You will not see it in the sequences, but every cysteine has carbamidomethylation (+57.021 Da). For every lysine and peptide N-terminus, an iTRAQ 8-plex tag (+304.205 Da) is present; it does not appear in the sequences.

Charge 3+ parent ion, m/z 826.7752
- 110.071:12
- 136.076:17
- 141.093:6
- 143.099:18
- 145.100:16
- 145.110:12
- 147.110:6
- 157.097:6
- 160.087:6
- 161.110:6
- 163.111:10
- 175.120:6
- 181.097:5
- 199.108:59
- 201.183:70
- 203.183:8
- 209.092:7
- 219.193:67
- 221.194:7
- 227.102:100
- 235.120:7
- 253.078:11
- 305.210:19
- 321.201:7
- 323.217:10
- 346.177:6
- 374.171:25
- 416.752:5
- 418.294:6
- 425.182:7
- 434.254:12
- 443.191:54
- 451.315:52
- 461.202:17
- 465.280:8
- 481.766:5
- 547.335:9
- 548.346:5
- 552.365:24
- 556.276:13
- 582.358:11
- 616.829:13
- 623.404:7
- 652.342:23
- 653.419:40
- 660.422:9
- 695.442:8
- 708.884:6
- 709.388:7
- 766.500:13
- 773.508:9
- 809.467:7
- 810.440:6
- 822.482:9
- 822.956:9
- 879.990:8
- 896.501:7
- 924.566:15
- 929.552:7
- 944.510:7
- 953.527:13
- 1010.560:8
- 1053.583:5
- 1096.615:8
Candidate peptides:
#1 EIILVDDNSDMPHLMK - high, 90%
Calculated monoisotopic mass: 2477.3119 Da
Bonds covered: 9 of 15
Organism: Penaeus vannamei
Observed mass: 2477.304 Da
Peak identities:
110.07 → Imm-H
305.21 → cleaved tag
416.75 → y4++
434.25 → b1
451.32 → y1
465.28 → y5++
547.34 → b2
582.36 → y2
660.42 → b3
695.44 → y3
773.51 → b4
929.55 → y5

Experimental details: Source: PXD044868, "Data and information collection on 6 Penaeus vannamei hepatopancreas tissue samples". Material from Penaeus vannamei was analysed. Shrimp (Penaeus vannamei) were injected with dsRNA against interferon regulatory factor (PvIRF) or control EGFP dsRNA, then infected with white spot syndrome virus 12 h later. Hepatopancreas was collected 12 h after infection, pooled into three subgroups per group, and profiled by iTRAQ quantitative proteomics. Sample conditions: material: hepatopancreas; treatment: white spot syndrome virus infection; time: 12 h post infection. The peptides result from digestion with trypsin. Spectra were acquired on Q Exactive HF.